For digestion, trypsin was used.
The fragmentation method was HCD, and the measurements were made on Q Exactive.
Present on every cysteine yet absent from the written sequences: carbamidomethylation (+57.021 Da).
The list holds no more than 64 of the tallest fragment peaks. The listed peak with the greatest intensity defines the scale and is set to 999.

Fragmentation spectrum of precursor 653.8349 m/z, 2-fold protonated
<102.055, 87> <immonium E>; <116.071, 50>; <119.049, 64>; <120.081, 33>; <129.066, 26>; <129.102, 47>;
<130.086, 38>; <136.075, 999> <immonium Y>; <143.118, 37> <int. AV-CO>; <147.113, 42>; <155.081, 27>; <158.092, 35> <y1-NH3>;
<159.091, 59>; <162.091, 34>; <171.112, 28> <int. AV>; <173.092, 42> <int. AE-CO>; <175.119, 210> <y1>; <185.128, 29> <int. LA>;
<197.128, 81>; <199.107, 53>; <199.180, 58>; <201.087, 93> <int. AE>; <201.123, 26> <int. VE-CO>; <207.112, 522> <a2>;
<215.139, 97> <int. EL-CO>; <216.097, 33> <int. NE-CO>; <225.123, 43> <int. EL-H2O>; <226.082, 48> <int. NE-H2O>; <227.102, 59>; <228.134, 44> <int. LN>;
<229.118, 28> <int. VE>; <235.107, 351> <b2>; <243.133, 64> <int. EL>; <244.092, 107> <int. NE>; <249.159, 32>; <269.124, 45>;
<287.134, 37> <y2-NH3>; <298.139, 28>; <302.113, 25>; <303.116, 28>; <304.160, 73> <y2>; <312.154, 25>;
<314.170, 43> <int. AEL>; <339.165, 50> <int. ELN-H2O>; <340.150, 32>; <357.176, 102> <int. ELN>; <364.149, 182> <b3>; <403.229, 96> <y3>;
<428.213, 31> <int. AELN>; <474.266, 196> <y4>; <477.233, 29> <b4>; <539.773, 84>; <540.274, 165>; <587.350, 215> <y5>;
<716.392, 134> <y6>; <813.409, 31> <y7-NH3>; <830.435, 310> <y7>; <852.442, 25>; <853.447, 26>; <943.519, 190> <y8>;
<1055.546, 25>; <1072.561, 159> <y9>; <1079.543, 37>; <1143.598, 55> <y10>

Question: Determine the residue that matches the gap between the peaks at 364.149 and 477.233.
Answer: The observed gap, 113.084, agrees with the residue mass of leucine or isoleucine (L/I), 113.084.

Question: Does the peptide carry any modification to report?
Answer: No, nothing to report.

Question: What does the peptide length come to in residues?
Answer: 11 residues in total.

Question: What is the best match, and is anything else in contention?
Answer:
* YAELNELAVER	near certain

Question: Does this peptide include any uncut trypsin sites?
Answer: Missed sites: 0.

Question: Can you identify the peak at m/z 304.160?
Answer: The peak at m/z 304.160 is assigned to y2, which represents the last 2 residues (ER), charge 1+.

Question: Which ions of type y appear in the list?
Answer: y1, y2, y3, y4, y5, y6, y7, y8, y9 and y10.

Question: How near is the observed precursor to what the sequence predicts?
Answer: m/z calculated: 653.8355. Resulting error: -0.9 ppm.